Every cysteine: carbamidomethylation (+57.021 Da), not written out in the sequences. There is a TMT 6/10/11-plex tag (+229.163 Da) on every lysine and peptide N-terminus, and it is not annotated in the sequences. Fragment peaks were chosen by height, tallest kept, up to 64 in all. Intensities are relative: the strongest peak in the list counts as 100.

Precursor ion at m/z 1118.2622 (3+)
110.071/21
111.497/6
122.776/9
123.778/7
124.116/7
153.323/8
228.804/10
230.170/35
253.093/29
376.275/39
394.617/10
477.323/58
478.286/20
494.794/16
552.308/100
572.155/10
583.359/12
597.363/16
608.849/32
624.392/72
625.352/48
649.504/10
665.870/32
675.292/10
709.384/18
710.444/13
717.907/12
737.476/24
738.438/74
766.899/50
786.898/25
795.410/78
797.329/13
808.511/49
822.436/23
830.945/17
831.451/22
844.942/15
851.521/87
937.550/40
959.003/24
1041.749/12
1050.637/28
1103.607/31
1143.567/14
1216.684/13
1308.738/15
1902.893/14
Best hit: TFFILHDINSDGVLDEQELEALFTK
How sure: almost certain
Elemental formula: C148[13C]8H240N32[15N]2O47 | Calculated mass: 3351.7644 Da | Error: +0.1 ppm | Bond coverage: 20 of 24 | Protein match: Nucleobindin-1 (NUCB1, A0ABI8A8I7) | Location: 269-293
Peaks accounted for: 110.071 (Imm-H), 230.170 (tag ion), 253.093 (int(HD)), 376.275 (y1), 477.323 (y2), 478.286 (b2), 494.794 (b6++), 552.308 (b7++), 597.363 (a3), 608.849 (b8++), 624.392 (y3), 625.352 (b3), 665.870 (b9++), 709.384 (b10++), 710.444 (a4), 737.476 (y4), 738.438 (b4), 766.899 (b11++), 786.898 (b12-NH3++), 795.410 (b12++), 808.511 (y5), 844.942 (b13++), 851.521 (b5), 937.550 (y6), 959.003 (b15++), 1050.637 (y7), 1103.607 (b7), 1143.567 (b18-NH3++), 1216.684 (b8)

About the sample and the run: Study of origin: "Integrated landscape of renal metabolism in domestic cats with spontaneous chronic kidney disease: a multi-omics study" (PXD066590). The sample originates from Felis catus. Conditions of this sample: material: kidney cortex. Proteolysis: trypsin. Instrument: Orbitrap Fusion Lumos.